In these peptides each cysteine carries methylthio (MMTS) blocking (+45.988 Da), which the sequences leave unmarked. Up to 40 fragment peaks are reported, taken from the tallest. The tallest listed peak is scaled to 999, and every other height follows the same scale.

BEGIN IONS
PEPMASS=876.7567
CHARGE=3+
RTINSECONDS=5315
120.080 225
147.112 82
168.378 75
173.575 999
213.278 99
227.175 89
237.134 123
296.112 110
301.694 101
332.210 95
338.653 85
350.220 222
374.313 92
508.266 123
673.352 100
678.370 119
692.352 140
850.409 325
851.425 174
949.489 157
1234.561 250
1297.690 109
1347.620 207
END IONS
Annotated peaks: 147.112 [y1 +K] | 296.112 [y2 +C] | 508.266 [y4 +VL] | 678.370 [y6 +GI] | 850.409 [y8 +GD] | 949.489 [y9 +V] | 237.134 [b2 +HV] | 350.220 [b3 +I] | 692.352 [b6 +PMN] | 1234.561 [b11] | 1347.620 [b12 +L] | 332.210 [b3-H2O] | 120.080 [immonium F]
Suggested sequence: HVIPMNPNTDDLFNAVGDGIVLCK
Probability correct: 90%
PTMs: only the fixed ones | Theoretical neutral mass: 2627.2546 Da

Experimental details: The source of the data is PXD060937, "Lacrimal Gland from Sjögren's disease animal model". Sample: Mus musculus. Sample details: material: lacrimal gland; strain: NOR/LtJ (NOD-derived); health: Sjögren's disease model (dry eye); time: 38 weeks of age; extract: urea lysate, S-Trap tryptic digest. The sample was digested using trypsin. Fragment spectra were generated by HCD and measured on Orbitrap Fusion ETD.